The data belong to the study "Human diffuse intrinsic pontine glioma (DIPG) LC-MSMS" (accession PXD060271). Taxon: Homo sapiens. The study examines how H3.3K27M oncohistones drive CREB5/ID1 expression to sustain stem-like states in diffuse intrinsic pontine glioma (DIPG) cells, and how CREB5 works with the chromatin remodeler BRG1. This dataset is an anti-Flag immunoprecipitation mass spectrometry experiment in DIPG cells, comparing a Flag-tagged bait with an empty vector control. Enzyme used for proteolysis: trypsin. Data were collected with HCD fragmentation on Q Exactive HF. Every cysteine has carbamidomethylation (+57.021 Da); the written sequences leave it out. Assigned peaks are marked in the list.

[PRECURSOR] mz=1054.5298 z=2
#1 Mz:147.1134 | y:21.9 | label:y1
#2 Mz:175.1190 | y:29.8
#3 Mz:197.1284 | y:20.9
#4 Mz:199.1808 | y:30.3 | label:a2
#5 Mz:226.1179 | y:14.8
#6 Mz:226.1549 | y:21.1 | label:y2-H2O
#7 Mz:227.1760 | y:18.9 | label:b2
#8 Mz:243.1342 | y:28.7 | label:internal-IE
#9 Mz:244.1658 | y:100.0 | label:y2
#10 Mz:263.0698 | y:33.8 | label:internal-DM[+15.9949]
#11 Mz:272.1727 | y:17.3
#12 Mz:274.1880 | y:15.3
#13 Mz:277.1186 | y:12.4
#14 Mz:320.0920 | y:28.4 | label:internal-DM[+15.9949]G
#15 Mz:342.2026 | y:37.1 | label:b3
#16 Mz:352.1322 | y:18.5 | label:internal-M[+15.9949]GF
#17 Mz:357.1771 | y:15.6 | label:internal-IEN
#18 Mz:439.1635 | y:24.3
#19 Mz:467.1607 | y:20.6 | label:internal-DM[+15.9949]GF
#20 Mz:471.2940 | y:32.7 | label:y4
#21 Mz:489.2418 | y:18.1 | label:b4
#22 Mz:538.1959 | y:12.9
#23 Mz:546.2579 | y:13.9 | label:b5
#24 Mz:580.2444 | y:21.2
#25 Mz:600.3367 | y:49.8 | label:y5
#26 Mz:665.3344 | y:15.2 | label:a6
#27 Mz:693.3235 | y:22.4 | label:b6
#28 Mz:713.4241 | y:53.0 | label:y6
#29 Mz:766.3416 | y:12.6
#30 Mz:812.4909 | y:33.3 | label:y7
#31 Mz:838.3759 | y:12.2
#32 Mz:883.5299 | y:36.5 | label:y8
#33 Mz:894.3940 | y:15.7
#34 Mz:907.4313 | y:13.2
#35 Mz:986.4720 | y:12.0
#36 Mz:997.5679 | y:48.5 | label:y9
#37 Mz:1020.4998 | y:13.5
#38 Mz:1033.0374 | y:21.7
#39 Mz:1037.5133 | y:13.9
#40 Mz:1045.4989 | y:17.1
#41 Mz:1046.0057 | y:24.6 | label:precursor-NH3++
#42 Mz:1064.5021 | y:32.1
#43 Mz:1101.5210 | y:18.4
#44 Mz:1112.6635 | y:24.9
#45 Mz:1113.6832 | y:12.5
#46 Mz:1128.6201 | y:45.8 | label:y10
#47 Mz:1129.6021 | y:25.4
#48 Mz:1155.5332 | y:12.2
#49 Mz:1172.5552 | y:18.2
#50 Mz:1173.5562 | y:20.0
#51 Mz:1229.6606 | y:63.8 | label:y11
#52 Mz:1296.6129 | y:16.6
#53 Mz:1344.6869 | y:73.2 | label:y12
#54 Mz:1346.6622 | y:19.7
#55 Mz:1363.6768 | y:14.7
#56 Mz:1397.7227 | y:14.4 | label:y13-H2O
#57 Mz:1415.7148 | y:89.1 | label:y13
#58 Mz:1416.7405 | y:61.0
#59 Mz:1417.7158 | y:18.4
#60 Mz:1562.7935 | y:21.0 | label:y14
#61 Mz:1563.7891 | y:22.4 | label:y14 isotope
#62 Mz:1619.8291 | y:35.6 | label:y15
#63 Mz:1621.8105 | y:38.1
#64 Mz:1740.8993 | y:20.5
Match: ILDM[+15.9949]GFADTMNAVIENLPK
Est. probability: 0.99
Runners-up: -
Elemental formula: C92H150N22O30S2 | Mass error: +5.7 ppm | Explained intensity: 62% | Backbone bonds with an ion: 16 of 18 | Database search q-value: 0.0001 | Source protein: Probable ATP-dependent RNA helicase DDX10 (DDX10, Q13206) | Position in protein: 227-245 | Species: Homo sapiens | Observed mass: 2107.045 Da | Order taken from the database: N16-L17